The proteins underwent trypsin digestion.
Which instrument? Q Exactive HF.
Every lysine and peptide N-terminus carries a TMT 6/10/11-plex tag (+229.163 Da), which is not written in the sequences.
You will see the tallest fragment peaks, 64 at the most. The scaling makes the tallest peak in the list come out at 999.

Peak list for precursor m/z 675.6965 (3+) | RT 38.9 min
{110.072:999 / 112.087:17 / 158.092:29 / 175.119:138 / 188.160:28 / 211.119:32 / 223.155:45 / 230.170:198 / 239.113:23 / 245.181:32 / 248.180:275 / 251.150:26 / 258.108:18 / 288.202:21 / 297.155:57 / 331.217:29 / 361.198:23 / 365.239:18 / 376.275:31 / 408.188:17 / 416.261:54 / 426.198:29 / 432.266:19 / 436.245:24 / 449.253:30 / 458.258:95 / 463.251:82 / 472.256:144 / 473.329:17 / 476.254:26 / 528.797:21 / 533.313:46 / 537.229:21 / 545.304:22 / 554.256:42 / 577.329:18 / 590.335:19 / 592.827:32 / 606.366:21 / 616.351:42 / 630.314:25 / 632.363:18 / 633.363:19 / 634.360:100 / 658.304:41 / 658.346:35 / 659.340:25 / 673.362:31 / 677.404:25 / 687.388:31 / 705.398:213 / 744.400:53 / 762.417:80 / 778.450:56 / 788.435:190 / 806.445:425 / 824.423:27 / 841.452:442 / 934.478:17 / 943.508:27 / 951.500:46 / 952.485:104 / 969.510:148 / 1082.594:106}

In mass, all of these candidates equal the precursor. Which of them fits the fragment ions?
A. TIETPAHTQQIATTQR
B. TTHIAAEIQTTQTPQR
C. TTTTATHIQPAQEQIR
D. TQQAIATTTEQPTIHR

C fits best. Matches among the b and y ions: 2 for A, 3 for B, 19 for C and 2 for D.

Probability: 99%
Annotation: 110.072 is imm. H, 841.452 is y7, 806.445 is b6, 705.398 is b5, 230.170 is intact tag, 788.435 is b6-H2O, 969.510 is y8, 472.256 is b7²⁺, 175.119 is y1, 1082.594 is y9, 952.485 is y8-NH3, 634.360 is b4, 463.251 is b7-H2O²⁺, 297.155 is internal-QPA, 778.450 is a6, 416.261 is y3, 744.400 is y6, 533.313 is b3, 951.500 is y8-H2O, 223.155 is internal-HI-CO, 616.351 is b4-H2O, 554.256 is internal-PAQEQ, 211.119 is internal-TH-CO, 592.827 is b9²⁺, 687.388 is b5-H2O, 673.362 is y5, 158.092 is y1-NH3, 331.217 is b1, 426.198 is internal-PAQE, 824.423 is y7-NH3, 943.508 is b7, 476.254 is y8-H2O²⁺, 251.150 is internal-HI, 677.404 is a5, 239.113 is internal-TH, 545.304 is y4, 528.797 is b8²⁺, 606.366 is a4, 288.202 is y2, 432.266 is b2, 258.108 is internal-QE, 112.087 is imm. R-NH3